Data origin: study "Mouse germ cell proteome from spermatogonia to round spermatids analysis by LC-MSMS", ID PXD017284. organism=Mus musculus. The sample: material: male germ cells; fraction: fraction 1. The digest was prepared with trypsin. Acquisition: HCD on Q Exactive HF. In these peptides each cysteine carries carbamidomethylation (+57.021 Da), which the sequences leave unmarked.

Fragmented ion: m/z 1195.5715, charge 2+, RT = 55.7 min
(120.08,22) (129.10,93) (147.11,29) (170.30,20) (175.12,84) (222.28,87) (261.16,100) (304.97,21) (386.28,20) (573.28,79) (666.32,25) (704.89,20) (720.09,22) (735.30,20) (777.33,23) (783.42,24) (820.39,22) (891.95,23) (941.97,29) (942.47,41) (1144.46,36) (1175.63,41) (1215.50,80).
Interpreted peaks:
y1 147.11
y2 261.16
y10 1175.63
b8 777.33
b11 1144.46
b12 1215.50
y1-H2O 129.10
F immonium 120.08
Leading candidate: SSTSDALDTHEAPLSQQTFLNK (prob. 60%); else something else (prob. 40%)